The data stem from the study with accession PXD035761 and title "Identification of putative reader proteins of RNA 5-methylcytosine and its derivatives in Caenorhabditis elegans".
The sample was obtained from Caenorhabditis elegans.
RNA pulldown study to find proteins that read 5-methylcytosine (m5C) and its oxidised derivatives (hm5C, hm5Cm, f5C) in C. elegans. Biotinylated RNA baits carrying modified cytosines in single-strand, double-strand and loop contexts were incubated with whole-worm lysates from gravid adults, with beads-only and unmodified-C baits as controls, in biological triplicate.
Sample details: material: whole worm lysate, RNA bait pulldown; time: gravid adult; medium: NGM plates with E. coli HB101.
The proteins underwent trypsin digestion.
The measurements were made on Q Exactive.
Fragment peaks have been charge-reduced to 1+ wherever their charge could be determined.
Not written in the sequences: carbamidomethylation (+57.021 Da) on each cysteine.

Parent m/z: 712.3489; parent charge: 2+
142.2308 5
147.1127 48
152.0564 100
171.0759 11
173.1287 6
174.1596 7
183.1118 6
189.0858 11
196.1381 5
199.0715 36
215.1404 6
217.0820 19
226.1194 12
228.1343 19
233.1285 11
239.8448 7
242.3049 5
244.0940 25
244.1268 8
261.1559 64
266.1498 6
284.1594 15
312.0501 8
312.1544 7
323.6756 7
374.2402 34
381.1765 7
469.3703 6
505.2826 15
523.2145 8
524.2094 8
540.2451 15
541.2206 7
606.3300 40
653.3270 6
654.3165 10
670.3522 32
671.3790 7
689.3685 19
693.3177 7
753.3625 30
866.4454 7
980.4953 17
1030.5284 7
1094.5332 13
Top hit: ESLNNLM[+15.9949]TMLNK
Certainty: near certain
PTMs: oxidation on M7 | Molecular formula: C58H102N16O21S2 | Cleavages seen: 10 of 11 | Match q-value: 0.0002 | From protein: Myosin-4 (unc-54, P02566) | Residues: 660-671 | Precursor neutral mass: 1422.683 Da
Annotation:
147.1127  y1
261.1559  y2
374.2402  y3
505.2826  y4
606.3300  y5
753.3625  y6
866.4454  y7
980.4953  y8
1094.5332  y9
217.0820  b2
244.1268  y2-17
689.3685  y6-64
1030.5284  y9-64
199.0715  b2-18
312.1544  b3-18
540.2451  b5-18
541.2206  b5-17
653.3270  b6-18
654.3165  b6-17
189.0858  a2
228.1343  int. LN